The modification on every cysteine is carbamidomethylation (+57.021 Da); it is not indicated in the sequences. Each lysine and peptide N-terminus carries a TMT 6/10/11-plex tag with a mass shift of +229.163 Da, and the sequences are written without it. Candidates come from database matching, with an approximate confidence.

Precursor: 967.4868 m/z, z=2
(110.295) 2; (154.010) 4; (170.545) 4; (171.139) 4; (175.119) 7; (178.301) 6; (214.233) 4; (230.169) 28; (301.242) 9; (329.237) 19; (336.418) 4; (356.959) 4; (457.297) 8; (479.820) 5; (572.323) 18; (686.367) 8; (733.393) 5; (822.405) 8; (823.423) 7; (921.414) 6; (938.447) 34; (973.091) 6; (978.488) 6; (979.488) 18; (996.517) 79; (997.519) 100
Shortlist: {"VQDNHDPPNQSGIQR": "likely, 65%", "VQDNHDPPNQSGLQR": "long shot, 35%"}
Leucine and isoleucine cannot be told apart here.
Neutral mass: 1932.959 Da
Peak assignments (best match): 996.517 is y9, 938.447 is b6, 230.169 is cleaved tag, 329.237 is b1, 979.488 is y9-NH3, 572.323 is b3, 301.242 is a1, 457.297 is b2, 686.367 is b4, 823.423 is b5, 175.119 is y1, 921.414 is b6-NH3

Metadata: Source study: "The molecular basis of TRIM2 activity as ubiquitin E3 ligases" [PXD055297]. Species listed for the study: Homo sapiens and Mus musculus. The sample: method: TMT isobaric labelling, high pH reversed-phase fractionation, nanoLC-MS/MS DDA; fraction: fraction 3. Protease for the digest: trypsin. Fragmented using HCD.